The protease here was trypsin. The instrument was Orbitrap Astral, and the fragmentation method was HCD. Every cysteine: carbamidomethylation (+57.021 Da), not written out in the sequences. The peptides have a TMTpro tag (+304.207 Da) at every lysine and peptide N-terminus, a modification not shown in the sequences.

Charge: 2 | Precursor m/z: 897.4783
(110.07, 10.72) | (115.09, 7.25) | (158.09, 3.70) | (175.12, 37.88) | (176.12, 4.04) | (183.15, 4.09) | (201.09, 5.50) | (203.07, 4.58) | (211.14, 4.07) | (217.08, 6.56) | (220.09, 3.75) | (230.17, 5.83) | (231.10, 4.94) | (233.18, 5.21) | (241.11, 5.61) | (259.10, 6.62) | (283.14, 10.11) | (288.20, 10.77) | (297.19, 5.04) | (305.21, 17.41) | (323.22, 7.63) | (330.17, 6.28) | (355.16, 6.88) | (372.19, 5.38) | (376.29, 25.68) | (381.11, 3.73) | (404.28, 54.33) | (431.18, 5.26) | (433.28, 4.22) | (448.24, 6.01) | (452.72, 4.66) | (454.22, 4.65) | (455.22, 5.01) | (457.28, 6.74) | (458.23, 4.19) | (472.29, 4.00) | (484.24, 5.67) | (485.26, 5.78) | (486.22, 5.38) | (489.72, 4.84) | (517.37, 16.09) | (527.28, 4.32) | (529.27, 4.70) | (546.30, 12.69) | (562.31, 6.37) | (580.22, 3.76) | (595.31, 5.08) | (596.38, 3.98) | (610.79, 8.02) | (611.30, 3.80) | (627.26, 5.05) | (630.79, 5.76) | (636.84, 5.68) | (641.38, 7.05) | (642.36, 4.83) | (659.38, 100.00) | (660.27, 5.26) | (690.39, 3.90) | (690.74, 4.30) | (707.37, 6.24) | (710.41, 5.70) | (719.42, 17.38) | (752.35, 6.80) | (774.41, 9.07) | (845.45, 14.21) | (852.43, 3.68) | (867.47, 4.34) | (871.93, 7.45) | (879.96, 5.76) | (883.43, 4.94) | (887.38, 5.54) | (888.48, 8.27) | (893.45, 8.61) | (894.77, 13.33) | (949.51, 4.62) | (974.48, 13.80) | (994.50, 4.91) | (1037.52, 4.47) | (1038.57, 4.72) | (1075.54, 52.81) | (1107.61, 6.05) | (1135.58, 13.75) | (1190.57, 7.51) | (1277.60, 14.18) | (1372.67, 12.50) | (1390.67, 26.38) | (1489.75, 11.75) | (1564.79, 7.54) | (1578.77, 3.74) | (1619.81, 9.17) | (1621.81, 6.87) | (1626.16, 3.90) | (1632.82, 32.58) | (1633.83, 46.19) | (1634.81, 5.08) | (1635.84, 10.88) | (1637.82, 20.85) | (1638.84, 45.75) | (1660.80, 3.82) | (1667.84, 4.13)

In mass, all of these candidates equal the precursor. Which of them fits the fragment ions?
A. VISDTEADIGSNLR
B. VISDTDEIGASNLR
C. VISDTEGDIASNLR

A
Series b and y, matched ions: 16 for A, 10 for B and 12 for C.

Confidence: high
Peak labels: y1+ 175.12, y2+ 288.20, y5+ 546.30, y6+ 659.38, y7+ 774.41, y8+ 845.45, y9+ 974.48, y10+ 1075.54, y11+ 1190.57, y12+ 1277.60, y13+ 1390.67, b1+ 404.28, b2+ 517.37, b4+ 719.42, b6+ 949.51, b8+ 1135.58, y1-NH3+ 158.09, y5-NH3+ 529.27, y6-H2O+ 641.38, y6-NH3+ 642.36, y12-NH3++ 630.79, y13-H2O+ 1372.67, b12-NH3+ 1489.75, a1+ 376.29, precursor-H2O++ 888.48, internal EA 201.09, internal SD 203.07, internal DT 217.08, internal TE 231.10, internal GSN 259.10, internal IGSN 372.19, whole tag 305.21, y1+ M+1 176.12